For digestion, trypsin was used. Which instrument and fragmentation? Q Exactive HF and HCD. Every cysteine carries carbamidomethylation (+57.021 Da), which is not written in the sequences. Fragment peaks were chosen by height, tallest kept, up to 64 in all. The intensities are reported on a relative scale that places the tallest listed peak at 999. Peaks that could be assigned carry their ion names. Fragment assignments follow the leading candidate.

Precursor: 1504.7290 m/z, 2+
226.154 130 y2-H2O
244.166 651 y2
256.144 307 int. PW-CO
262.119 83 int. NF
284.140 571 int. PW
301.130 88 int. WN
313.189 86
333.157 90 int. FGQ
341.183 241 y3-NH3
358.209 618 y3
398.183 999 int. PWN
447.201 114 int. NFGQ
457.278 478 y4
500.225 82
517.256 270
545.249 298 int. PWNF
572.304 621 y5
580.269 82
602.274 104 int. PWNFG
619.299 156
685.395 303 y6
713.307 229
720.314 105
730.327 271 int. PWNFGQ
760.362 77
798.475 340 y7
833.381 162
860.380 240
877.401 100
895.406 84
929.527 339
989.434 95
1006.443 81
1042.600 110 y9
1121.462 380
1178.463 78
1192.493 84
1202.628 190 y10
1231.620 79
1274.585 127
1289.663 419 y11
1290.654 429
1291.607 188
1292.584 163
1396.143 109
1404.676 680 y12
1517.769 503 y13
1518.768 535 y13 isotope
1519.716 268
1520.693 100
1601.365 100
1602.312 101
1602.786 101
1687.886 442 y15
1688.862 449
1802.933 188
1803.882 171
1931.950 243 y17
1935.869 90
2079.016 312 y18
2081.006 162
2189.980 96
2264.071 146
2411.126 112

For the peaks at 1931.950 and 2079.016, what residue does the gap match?
A gap of 147.066 fits phenylalanine (F), residue mass 147.068.

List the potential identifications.
SIPWNFGQFEDGILDSCLMLLDVNPK
ID confidence: 99%

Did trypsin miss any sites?
Count: 0.

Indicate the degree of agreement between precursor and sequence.
Calculated m/z 1504.7303 implies an error of -0.8 ppm.

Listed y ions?
y2, y3, y4, y5, y6, y7, y9, y10, y11, y12, y13, y15, y17 and y18.

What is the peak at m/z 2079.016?
The ion y18 gives the peak at m/z 2079.016; it corresponds to the last 18 residues (FEDGILDSCLMLLDVNPK), charge 1+.